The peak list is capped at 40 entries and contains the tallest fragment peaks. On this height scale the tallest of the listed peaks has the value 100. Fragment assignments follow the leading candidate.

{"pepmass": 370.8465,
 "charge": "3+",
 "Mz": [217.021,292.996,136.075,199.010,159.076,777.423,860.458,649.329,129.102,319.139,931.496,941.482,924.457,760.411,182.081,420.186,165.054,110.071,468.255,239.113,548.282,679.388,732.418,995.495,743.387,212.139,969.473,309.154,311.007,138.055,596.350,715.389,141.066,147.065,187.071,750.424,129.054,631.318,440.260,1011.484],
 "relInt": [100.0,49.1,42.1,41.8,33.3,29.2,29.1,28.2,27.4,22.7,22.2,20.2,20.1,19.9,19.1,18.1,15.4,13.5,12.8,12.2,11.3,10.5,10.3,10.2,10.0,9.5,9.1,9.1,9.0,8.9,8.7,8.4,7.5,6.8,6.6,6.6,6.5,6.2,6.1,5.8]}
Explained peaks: 182.081 y1 +Y; 319.139 y2 +H; 420.186 y3 +T; 548.282 y4 +K; 649.329 y5 +T; 777.423 y6 +K; 924.457 y7 +M[Oxidation]; 995.495 y8 +A; 187.071 b2 +DA; 631.318 y5-H2O; 860.458 y7-CH4SO; 931.496 y8-CH4SO; 159.076 a2; 468.255 TKTH internal; 110.071 immonium H; 136.075 immonium Y
Sequence: DAM[Oxidation]KTKTHY
Probability correct: 0.99
Other candidates: none
PTMs: oxidation on M3; Chemical formula: C47H75N13O16S; Mass error: +0.1 ppm; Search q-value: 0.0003; Order not shown by the fragments: none

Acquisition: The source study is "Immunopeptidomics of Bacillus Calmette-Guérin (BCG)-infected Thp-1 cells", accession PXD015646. Recorded for this sample: organism: Homo sapiens infected with Mycobacterium bovis BCG; strain: THP-1; material: macrophage-like cells (PMA-differentiated); treatment: infection with BCG-GFP; extract: HLA class I-bound peptides (W6/32 immunoprecipitation); fraction: pooled odd HPLC fractions. No protease digestion was performed before the peptides were measured. MS/MS acquired on Orbitrap Fusion Lumos.